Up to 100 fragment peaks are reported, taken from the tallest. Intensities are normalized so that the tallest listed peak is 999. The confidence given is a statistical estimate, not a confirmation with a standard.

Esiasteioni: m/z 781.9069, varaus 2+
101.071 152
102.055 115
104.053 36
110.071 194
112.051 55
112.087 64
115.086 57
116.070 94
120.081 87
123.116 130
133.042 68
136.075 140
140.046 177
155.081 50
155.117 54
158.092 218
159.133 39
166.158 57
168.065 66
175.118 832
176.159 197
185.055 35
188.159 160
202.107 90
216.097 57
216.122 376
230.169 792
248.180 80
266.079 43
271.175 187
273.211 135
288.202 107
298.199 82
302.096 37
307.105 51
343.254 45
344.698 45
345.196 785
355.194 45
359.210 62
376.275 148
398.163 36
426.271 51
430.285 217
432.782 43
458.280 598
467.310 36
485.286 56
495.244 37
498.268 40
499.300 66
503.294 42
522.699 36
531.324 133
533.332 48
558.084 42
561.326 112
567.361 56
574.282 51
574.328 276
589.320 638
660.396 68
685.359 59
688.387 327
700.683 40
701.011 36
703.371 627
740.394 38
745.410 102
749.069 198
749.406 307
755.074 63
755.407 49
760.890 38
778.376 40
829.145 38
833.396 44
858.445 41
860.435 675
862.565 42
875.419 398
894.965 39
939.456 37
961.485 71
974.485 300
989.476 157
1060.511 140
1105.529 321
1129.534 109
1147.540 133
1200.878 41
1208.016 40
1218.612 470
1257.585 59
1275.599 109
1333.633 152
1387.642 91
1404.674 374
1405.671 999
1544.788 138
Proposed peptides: {"[TMT6plex]-DLMVGDEASQLR": "99%"}
Modifications: a TMT 6/10/11-plex tag on the N-terminus
Monoisotopic mass: 1561.7973 Da
Error: +1.2 ppm
Explained intensity: 60%
Bonds covered: 11 of 11
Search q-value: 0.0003
Species: Nematostella vectensis
Neutral mass: 1561.799 Da
Order taken from the database: none
Annotation: 175.118 (y(1)); 230.169 (whole tag); 345.196 (b(1)); 860.435 (b(6)); 589.320 (b(3)); 703.371 (y(6)); 458.280 (b(2)); 1218.612 (y(11)); 875.419 (y(8)); 688.387 (b(4)); 1105.529 (y(10)); 974.485 (y(9)); 574.328 (y(5)); 158.092 (y(1)-NH3); 430.285 (a(2)); 271.175 (y(2)-NH3); 989.476 (b(7)); 101.071 (immonium Q); 1060.511 (b(8)); 1147.540 (b(9)); 102.055 (immonium E); 561.326 (a(3)); 1275.599 (b(10)); 1129.534 (b(9)-H2O); 288.202 (y(2)); 745.410 (b(5)); 961.485 (a(7)); 660.396 (a(4)); 112.087 (immonium R-NH3); 1257.585 (b(10)-H2O); 685.359 (y(6)-H2O); 216.097 (SQ internal); 485.286 (y(4)-H2O); 503.294 (y(4)); 302.096 (GDE internal); 104.053 (immonium M)

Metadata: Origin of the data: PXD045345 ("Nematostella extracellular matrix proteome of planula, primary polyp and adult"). Source organism: Nematostella vectensis. Conditions of this sample: material: decellularized mesoglea (extracellular matrix). The proteins were cleaved with trypsin. Instrument | Q Exactive.